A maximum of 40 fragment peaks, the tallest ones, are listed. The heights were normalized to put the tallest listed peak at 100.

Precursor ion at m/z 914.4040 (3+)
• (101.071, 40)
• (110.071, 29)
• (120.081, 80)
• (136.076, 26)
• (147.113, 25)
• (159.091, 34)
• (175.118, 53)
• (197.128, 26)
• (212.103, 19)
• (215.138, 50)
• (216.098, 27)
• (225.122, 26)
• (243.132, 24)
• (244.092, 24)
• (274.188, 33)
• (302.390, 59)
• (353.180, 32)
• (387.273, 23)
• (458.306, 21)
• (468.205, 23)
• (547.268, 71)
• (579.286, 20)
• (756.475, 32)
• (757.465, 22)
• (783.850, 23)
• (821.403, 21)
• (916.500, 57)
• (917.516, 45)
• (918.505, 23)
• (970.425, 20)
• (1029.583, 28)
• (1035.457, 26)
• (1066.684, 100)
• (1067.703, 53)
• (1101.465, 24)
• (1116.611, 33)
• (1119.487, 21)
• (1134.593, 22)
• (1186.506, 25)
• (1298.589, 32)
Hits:
- ELQDWMSDAVHMLDSYC[+57.0215]LPTSDK, probability 0.90
Modified residues: carbamidomethylation on C17 | Chemical formula: C117H177N29O41S3 | Calculated monoisotopic mass: 2740.1819 Da | Explained intensity: 35% | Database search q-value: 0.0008 | Order taken from the database: E1-L2, Q3-W5, M6-V10, H11-M12, L13-L18, P19-D22
Peak assignments: 147.113 is y(1); 547.268 is y(5); 1298.589 is y(11); 783.850 is y(13)^2+; 1035.457 is y(18)^2+; 243.132 is b(2); 1119.487 is y(19)-18^2+; 225.122 is b(2)-18; 353.180 is b(3)-18; 468.205 is b(4)-18; 215.138 is a(2); 101.071 is imm(Q); 110.071 is imm(H); 136.076 is imm(Y); 159.091 is imm(W)

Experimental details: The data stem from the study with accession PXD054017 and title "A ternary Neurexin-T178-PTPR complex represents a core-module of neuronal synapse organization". The study covers Mus musculus and Rattus norvegicus. Recorded for this sample: material: brain membrane fraction; treatment: none (input membranes); method: Q Exactive HF-X, HCD top25. Enzymatic digestion was performed using trypsin. The experiment used HCD for fragmentation.